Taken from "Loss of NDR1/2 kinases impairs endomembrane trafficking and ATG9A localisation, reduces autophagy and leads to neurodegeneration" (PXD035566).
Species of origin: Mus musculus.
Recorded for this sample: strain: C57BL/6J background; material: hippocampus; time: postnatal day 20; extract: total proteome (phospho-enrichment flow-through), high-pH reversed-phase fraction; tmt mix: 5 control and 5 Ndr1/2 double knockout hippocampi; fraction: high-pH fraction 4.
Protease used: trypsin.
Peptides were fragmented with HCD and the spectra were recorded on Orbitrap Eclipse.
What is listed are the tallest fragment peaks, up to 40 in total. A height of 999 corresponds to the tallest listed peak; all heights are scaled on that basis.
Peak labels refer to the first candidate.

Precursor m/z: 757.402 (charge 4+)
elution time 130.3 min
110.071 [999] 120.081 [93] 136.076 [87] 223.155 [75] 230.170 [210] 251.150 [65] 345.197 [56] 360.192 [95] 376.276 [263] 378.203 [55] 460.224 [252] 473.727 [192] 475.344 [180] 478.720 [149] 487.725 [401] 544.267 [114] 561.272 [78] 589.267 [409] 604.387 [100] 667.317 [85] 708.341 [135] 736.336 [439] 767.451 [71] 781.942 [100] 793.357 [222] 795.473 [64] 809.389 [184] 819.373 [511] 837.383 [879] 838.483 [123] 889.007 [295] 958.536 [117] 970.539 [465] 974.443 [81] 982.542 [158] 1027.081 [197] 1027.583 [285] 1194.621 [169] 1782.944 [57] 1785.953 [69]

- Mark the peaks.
  - y1, 376.276
- y2, 475.344
- y3, 604.387
- y4, 767.451
- y6, 982.542
- y8, 1194.621
- y11++, 781.942
- y12++, 838.483
- y13++, 889.007
- y14++, 970.539
- y15++, 1027.081
- b1, 345.197
- b2, 460.224
- b3, 589.267
- b4, 736.336
- b5, 837.383
- b6, 974.443
- b6++, 487.725
- b7++, 544.267
- b5-H2O, 819.373
- b6-H2O++, 478.720
- b9-H2O++, 667.317
- a3, 561.272
- a4, 708.341
- a5, 809.389
- internal-HL-CO, 223.155
- internal-HL, 251.150
- internal-LYT-H2O, 360.192
- internal-LYT, 378.203
- H immonium, 110.071
- F immonium, 120.081
- Y immonium, 136.076
- cleaved tag, 230.170
- y15++ isotope, 1027.583

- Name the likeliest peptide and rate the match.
  [TMT6plex]-DDEFTHLYTLIVRPDNTYEVK[TMT6plex]
Reliability: very strong, 99%